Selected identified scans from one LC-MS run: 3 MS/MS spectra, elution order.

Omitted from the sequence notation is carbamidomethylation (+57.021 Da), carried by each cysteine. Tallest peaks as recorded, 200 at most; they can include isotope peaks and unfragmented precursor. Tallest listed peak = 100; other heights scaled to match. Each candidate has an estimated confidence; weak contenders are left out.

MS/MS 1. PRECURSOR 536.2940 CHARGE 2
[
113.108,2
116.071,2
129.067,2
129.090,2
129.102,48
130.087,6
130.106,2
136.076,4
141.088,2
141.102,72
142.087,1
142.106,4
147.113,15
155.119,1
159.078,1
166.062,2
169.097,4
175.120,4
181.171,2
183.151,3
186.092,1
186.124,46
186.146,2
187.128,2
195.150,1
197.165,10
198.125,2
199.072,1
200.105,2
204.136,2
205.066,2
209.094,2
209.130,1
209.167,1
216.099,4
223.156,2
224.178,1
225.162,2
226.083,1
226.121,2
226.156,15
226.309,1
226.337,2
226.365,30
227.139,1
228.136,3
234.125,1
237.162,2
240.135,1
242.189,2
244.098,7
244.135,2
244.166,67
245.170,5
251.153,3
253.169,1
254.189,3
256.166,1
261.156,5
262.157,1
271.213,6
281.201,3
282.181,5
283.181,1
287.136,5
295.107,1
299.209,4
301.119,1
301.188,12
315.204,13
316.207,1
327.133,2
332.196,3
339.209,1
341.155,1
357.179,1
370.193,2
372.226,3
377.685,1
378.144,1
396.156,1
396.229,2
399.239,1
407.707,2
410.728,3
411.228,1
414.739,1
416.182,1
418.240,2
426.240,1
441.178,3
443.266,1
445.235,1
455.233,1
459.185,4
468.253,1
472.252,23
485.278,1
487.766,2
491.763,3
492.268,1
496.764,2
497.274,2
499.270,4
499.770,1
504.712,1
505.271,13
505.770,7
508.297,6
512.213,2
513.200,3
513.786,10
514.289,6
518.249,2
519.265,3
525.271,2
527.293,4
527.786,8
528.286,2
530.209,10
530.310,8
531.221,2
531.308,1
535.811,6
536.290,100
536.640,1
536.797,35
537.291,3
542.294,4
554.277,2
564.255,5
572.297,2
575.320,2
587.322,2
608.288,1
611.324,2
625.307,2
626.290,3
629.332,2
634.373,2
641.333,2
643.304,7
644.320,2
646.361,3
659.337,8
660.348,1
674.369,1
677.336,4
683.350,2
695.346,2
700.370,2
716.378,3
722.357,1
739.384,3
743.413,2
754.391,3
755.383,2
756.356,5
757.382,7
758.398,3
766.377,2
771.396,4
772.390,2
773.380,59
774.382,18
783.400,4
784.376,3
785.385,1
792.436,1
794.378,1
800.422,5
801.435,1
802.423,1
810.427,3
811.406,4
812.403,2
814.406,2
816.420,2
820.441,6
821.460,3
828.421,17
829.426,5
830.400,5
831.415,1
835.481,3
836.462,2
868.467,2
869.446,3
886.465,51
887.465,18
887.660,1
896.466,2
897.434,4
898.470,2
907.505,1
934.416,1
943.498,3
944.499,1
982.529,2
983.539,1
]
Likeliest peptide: KGQEEKQPK
Confidence: 98%
Alternatives: none
Explained peaks: 129.10 = y1-H2O, 130.09 = y1-NH3, 130.11 = y1-H2O 13C, 147.11 = y1, 169.10 = b2-NH3, 186.12 = b2, 187.13 = b2 13C, 226.16 = y2-H2O, 227.14 = y2-NH3, 244.17 = y2, 245.17 = y2 13C, 372.23 = y3, 472.25 = y8²⁺, 527.29 = parent-H2O²⁺, 527.79 = parent-NH3²⁺, 528.29 = parent-NH3²⁺ 13C, 536.29 = parent²⁺, 536.80 = parent²⁺ 13C, 700.37 = b6, 758.40 = y6, 800.42 = a7, 811.41 = b7-NH3, 812.40 = b7-NH3 13C, 828.42 = b7, 829.43 = b7 13C, 869.45 = y7-NH3, 886.47 = y7, 887.47 = y7 13C, 943.50 = y8, 944.50 = y8 13C

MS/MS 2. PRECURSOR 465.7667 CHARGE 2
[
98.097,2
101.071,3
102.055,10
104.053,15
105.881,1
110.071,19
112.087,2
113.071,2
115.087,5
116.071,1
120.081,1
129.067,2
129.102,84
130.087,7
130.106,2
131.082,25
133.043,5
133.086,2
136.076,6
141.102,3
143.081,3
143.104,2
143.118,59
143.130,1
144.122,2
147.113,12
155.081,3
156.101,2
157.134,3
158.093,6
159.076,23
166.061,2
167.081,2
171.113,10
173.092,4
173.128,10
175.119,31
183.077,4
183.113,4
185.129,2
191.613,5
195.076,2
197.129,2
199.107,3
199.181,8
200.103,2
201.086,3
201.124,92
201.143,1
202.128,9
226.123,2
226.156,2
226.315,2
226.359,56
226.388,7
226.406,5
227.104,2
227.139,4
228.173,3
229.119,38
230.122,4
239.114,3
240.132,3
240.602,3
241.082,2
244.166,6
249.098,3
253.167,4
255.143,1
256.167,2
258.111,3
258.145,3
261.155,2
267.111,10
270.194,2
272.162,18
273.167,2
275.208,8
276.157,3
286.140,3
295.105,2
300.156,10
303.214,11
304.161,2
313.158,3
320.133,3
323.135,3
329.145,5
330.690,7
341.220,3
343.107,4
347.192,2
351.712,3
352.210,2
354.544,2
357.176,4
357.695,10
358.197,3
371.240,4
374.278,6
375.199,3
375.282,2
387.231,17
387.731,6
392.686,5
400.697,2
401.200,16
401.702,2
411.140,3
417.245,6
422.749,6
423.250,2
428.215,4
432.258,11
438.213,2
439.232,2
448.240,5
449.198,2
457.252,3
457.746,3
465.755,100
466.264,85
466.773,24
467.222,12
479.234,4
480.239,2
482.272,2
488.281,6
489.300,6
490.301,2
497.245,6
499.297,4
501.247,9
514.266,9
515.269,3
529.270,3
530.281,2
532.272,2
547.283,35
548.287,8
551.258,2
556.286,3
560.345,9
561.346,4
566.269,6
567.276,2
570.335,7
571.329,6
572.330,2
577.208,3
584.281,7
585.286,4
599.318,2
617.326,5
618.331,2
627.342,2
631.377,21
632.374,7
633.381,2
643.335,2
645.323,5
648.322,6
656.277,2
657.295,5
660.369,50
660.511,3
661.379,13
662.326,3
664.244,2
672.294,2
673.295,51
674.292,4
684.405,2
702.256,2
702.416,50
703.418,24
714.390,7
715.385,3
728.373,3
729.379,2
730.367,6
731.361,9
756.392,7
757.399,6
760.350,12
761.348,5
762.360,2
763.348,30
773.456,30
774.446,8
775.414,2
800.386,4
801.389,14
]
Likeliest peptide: DLAAADVKK
Confidence: 99%
Alternatives: none
Explained peaks: 129.10 = y1-H2O, 130.09 = y1-NH3, 130.11 = y1-H2O 13C, 147.11 = y1, 201.12 = a2, 202.13 = a2 13C, 229.12 = b2, 230.12 = b2 13C, 256.17 = internal LAA, 258.11 = internal AAD, 272.16 = a3, 273.17 = a3 13C, 275.21 = y2, 286.14 = internal ADV, 300.16 = b3, 329.15 = internal AAAD, 351.71 = y7²⁺, 352.21 = y7²⁺ 13C, 357.18 = internal AADV, 374.28 = y3, 375.28 = y3 13C, 457.25 = parent-NH3²⁺, 489.30 = y4, 490.30 = y4 13C, 560.35 = y5, 561.35 = y5 13C, 631.38 = y6, 684.41 = y7-H2O, 702.42 = y7, 703.42 = y7 13C

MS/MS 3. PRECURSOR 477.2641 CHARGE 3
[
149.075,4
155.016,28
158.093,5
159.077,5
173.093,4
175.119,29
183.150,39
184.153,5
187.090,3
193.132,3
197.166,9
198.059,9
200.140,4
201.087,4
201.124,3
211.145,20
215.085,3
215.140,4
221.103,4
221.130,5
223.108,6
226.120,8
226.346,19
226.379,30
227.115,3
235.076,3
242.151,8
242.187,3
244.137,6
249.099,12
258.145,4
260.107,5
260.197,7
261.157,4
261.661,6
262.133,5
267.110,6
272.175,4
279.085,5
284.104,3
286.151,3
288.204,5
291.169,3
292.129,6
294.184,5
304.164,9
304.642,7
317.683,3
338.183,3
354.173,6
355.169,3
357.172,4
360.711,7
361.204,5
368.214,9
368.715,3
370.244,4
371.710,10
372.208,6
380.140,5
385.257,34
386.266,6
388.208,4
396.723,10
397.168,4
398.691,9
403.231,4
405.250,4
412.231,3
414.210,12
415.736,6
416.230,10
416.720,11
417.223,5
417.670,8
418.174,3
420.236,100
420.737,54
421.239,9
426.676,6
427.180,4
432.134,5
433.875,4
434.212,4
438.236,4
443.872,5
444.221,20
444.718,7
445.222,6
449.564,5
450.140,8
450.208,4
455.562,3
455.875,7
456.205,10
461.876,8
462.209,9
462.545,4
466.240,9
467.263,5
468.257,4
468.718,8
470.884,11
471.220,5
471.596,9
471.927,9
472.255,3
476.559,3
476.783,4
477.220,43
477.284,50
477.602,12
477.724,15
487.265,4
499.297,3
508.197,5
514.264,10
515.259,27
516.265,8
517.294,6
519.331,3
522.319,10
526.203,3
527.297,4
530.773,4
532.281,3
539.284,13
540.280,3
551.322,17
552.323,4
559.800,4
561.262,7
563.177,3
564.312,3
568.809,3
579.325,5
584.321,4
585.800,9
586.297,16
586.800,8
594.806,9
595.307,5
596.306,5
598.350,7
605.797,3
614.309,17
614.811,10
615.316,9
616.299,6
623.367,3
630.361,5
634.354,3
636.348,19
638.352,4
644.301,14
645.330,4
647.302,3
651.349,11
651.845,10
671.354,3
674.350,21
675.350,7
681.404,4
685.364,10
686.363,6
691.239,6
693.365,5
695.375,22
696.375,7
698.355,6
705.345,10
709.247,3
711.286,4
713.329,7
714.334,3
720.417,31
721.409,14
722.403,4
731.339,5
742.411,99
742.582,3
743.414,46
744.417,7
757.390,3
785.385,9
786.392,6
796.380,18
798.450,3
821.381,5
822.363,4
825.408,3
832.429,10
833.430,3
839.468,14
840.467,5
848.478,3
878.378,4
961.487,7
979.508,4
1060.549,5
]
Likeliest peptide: KIQVEHGVTGSFK
Confidence: 90%
Alternatives: none
Explained peaks: 242.19 = b2, 291.17 = b5-NH3²⁺, 294.18 = y2, 368.21 = b6²⁺, 368.72 = b6²⁺ 13C, 370.24 = b3, 388.21 = b7-NH3²⁺, 396.72 = b7²⁺, 416.72 = y8²⁺, 417.22 = y8²⁺ 13C, 438.24 = y4, 471.60 = parent-NH3³⁺, 471.93 = parent-NH3³⁺ 13C, 530.77 = y10²⁺, 539.28 = y5, 559.80 = b11-H2O²⁺, 568.81 = b11²⁺, 585.80 = y11-H2O²⁺, 586.30 = y11-NH3²⁺, 586.80 = y11-NH3²⁺ 13C, 594.81 = y11²⁺, 595.31 = y11²⁺ 13C, 638.35 = y6, 651.35 = y12²⁺, 651.85 = y12²⁺ 13C, 695.38 = y7, 696.38 = y7 13C, 832.43 = y8, 833.43 = y8 13C, 961.49 = y9, 1060.55 = y10
Probable second peptide in the scan: SRAEAESM(ox)YQIK, 3+, precursor 476.90. Ions: 260.20 = y2, 444.22 = b4, 515.26 = b5, 551.32 = y4, 644.30 = b6, 698.36 = y5, 731.34 = b7, 785.39 = y6

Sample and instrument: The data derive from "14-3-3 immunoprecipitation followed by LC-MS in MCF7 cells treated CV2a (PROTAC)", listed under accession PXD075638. The sample analysed here came from Homo sapiens. The sample: strain: MCF7; material: cells; extract: pan-14-3-3 immunoprecipitation. Digestion of the proteins employed trypsin. Instrument: Orbitrap Exploris 480 (fragmentation by HCD).